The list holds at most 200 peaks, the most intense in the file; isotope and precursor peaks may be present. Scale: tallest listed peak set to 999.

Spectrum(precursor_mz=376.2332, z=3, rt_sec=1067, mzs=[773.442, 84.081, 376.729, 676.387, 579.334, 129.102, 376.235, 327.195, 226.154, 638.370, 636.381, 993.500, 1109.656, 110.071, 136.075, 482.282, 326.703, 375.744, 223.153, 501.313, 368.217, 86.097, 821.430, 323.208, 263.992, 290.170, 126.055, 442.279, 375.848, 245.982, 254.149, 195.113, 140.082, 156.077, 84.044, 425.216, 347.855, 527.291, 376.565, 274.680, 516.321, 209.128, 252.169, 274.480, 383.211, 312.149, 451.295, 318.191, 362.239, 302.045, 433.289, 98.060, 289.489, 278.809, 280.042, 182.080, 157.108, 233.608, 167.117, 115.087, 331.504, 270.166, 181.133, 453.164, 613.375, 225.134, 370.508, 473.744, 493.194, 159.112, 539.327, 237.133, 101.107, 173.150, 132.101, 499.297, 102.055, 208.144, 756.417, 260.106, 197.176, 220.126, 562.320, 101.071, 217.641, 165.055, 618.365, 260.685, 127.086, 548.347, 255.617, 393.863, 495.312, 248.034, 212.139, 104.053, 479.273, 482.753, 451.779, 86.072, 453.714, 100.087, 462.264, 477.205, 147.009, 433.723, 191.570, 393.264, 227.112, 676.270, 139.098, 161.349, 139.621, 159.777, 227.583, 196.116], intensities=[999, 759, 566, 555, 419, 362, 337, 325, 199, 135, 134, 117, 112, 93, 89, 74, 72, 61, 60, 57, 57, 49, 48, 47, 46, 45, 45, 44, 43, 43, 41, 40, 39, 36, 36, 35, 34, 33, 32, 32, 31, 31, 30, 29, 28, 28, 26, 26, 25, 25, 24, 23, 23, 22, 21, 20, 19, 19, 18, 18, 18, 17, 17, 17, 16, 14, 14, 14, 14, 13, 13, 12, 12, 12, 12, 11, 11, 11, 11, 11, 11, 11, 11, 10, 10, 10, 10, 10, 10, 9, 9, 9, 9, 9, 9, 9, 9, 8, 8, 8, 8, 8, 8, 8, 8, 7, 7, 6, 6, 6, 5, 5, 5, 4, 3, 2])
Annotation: 156.077 is y1; 227.112 is y2; 383.211 is y3; 482.282 is y4; 579.334 is y5; 290.170 is y5^2+; 676.387 is y6; 773.442 is y7; 226.154 is b2; 451.295 is b4; 548.347 is b5; 274.680 is b5^2+; 323.208 is b6^2+; 756.417 is y7-NH3; 208.144 is b2-H2O; 209.128 is b2-NH3; 433.289 is b4-H2O; 217.641 is b4-NH3^2+; 442.279 is b8-NH3^2+; 101.107 is a1; 167.117 is int(PP-CO); 195.113 is int(PP); 84.081 is Imm-K-NH3; 110.071 is Imm-H; 196.116 is int(PP) 13C
Rank 1: KPKPPPVRAH, almost certain
Mods: none
Elemental formula: C52H87N17O11
Monoisotopic mass: 1125.6771 Da
Cleavages seen: 8 of 9
Protein match: Calpain-7 (CAPN7, Q9Y6W3)
Residues: 167-176
Measured neutral mass: 1125.678 Da
Order taken from the database: K1-P2

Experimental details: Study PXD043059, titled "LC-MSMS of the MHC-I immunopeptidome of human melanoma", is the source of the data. organism=Homo sapiens. The sample: extract: MHC class I immunoprecipitated peptides. Which protease was used? None; the peptides were measured undigested. Source instrument: orbitrap.